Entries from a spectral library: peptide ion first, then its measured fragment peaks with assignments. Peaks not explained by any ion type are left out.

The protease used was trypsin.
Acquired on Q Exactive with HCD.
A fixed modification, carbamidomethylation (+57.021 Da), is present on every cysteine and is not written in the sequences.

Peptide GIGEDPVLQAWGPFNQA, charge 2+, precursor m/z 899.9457
- 143.118 (28) a2
- 169.134 (17) internal-PV-CO
- 171.113 (18) b2
- 187.072 (25) internal-GE
- 197.129 (22) internal-PV
- 200.103 (44) y2-H2O
- 201.087 (30) y2-NH3
- 218.114 (28) y2
- 228.134 (19) b3
- 242.150 (16) internal-LQ
- 243.110 (35) internal-NQ
- 302.098 (31) internal-GED
- 313.188 (24) internal-LQA
- 315.130 (24) y3-NH3
- 332.157 (28) y3
- 357.179 (16) b4
- 359.170 (23) internal-PFN
- 416.193 (31) internal-GPFN
- 438.272 (23) internal-PVLQ
- 472.205 (38) b5
- 487.230 (17) internal-PFNQ
- 559.253 (27) y5-NH3
- 576.279 (76) y5
- 616.274 (58) y6-NH3
- 633.299 (100) y6
- 668.325 (55) b7
- 781.410 (48) b8
- 802.360 (32) y7-NH3
- 819.377 (39) y7
- 909.468 (40) b9
- 980.509 (26) b10
- 1018.481 (19) y9
- 1166.590 (36) b11
- 1223.604 (24) b12
Assignment confidence: 99%